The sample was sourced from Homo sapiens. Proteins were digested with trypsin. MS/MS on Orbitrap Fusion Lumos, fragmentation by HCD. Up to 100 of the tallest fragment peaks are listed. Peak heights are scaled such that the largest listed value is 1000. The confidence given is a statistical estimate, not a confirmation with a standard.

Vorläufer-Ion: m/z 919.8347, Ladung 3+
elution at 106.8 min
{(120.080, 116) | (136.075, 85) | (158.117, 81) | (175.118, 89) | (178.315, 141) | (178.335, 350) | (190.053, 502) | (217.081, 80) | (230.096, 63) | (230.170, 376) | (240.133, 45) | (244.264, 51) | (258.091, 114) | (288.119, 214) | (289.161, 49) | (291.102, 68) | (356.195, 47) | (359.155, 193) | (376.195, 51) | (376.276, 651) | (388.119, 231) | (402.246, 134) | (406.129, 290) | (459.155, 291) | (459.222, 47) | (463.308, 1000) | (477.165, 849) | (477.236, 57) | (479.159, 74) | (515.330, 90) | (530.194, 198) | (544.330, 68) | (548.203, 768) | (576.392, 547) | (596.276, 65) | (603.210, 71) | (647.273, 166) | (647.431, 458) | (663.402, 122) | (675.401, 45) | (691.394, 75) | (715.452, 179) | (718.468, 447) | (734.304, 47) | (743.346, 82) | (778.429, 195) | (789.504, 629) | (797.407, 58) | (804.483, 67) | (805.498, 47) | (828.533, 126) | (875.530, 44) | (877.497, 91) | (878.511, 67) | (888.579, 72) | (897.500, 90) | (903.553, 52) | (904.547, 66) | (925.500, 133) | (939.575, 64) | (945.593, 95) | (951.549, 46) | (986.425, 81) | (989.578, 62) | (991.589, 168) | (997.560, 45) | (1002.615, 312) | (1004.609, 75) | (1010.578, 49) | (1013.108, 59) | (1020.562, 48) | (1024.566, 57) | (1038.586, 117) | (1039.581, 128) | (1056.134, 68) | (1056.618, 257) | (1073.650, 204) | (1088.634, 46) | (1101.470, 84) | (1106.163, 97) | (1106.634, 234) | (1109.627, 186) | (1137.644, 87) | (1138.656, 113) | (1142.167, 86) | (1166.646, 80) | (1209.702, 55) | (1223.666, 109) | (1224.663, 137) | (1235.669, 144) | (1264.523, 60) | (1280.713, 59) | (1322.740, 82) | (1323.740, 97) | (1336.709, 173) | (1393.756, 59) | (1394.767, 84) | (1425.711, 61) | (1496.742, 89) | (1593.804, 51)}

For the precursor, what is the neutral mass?
Computed: 2756.482 Da. Method: (m/z − 1.00728) × 3.

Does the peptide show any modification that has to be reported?
Yes, list acetylation on the N-terminus, oxidation on M1, a TMT 6/10/11-plex tag on K10 and a TMT 6/10/11-plex tag on K23.

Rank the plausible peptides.
[+42.0106]-M[+15.9949]TDAAVSFAK[+229.1629]DFLAGGVAAAISK[+229.1629] (prob. 0.99)

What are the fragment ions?
  376.276 y1
  463.308 y2
  576.392 y3
  647.431 y4
  718.468 y5
  789.504 y6
  888.579 y7
  945.593 y8
  1002.615 y9
  1073.650 y10
  903.553 y14^2
  190.053 b1
  291.102 b2
  406.129 b3
  477.165 b4
  548.203 b5
  647.273 b6
  734.304 b7
  1056.618 y10-NH3
  388.119 b3-H2O
  459.155 b4-H2O
  530.194 b5-H2O
  217.081 internal-TD
  288.119 internal-TDA
  359.155 internal-TDAA
  544.330 internal-AK[+229.1629]D
  663.402 internal-SFAK[+229.1629]
  691.394 internal-FAK[+229.1629]D
  120.080 imm F
  230.170 intact tag

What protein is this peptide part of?
ADP/ATP translocase 2 (SLC25A5, P05141), residues 1 to 23.